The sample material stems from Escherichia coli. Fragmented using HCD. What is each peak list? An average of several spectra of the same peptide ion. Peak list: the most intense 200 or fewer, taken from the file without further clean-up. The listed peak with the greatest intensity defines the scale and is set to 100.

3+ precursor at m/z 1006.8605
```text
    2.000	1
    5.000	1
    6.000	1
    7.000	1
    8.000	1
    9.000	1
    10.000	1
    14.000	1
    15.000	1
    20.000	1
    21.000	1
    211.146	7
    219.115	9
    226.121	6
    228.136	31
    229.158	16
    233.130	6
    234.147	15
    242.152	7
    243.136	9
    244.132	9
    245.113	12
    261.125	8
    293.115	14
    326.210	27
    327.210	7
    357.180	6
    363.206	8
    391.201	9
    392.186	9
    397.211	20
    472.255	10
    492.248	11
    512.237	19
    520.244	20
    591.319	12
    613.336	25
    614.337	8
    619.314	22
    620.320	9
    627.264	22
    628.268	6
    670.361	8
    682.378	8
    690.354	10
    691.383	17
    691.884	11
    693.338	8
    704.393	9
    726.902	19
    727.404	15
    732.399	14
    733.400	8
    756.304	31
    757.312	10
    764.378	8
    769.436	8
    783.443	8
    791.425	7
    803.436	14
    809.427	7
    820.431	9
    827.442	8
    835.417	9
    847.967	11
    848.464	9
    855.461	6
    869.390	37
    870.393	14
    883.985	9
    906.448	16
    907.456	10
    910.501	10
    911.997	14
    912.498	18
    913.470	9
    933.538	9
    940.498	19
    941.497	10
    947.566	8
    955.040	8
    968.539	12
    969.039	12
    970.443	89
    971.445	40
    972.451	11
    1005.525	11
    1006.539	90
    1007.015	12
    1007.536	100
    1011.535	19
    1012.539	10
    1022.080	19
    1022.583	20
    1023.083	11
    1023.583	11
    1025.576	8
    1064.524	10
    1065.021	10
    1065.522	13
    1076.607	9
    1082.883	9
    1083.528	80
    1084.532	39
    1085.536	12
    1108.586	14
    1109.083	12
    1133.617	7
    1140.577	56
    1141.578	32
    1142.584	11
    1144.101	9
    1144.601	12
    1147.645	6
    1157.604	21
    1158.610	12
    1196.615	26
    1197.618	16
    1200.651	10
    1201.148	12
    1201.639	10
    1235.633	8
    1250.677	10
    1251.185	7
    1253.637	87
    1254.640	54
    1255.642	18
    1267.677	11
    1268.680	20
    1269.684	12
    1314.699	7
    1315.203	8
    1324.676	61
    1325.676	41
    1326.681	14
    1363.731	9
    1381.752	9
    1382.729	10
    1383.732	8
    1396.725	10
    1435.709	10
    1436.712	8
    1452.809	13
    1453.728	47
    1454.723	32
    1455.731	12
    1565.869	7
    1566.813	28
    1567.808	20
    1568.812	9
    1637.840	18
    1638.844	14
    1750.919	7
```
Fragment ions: 228.136 (b3) | 234.147 (y2) | 242.152 (int. AGL) | 243.136 (int. LE) | 293.115 (int. YE) | 363.206 (a4) | 391.201 (b4) | 392.186 (int. YEV) | 397.211 (y3) | 492.248 (a5) | 512.237 (y4) | 520.244 (b5) | 591.319 (a6) | 619.314 (b6) | 620.320 (b6 isotope) | 627.264 (y5) | 628.268 (y5 isotope) | 682.378 (b13-H2O^2+) | 691.383 (b13^2+) | 691.884 (b13^2+ isotope) | 704.393 (a7) | 726.902 (b14^2+) | 727.404 (b14^2+ isotope) | 732.399 (b7) | 733.400 (b7 isotope) | 756.304 (y6) | 757.312 (y6 isotope) | 783.443 (b15^2+) | 803.436 (b8) | 847.967 (b16^2+) | 848.464 (b16^2+ isotope) | 869.390 (y7) | 870.393 (y7 isotope) | 911.997 (b18^2+) | 912.498 (a9) | 940.498 (b9) | 941.497 (b9 isotope) | 968.539 (b19^2+) | 969.039 (b19^2+ isotope) | 970.443 (y8) | 971.445 (y8 isotope) | 972.451 (y8 2nd isotope) | 1011.535 (b10) | 1012.539 (b10 isotope) | 1083.528 (y9) | 1084.532 (y9 isotope) | 1085.536 (y9 2nd isotope) | 1108.586 (y20^2+) | 1109.083 (y20^2+ isotope) | 1140.577 (b11) | 1141.578 (b11 isotope) | 1142.584 (b11 2nd isotope) | 1144.101 (y21^2+) | 1144.601 (y21^2+ isotope) | 1196.615 (y10) | 1197.618 (y10 isotope) | 1200.651 (y22^2+) | 1201.148 (y22^2+ isotope) | 1201.639 (y22^2+ 2nd isotope) | 1235.633 (y11-H2O) | 1253.637 (y11) | 1254.640 (y11 isotope) | 1255.642 (y11 2nd isotope) | 1268.680 (b12) | 1269.684 (b12 isotope) | 1314.699 (y24^2+) | 1315.203 (y24^2+ isotope) | 1324.676 (y12) | 1325.676 (y12 isotope) | 1326.681 (y12 2nd isotope) | 1381.752 (b13) | 1435.709 (y13-H2O) | 1436.712 (y13-H2O isotope) | 1452.809 (b14) | 1453.728 (y13) | 1454.723 (y13 isotope) | 1455.731 (y13 2nd isotope) | 1565.869 (b15) | 1566.813 (y14) | 1567.808 (y14 isotope) | 1568.812 (y14 2nd isotope) | 1637.840 (y15) | 1638.844 (y15 isotope) | 1750.919 (y16)
Rank 1: GGIYEVLAHAEKLALEAGLLTLEDDYSK
Conf.: firm, 99%
Also possible: none close
Modifications: none
Elemental formula: C136H216N32O45
Monoisotopic mass: 3017.5597 Da
Matched intensity: 68%
Stretches of unproven order: G1-I3, S27-K28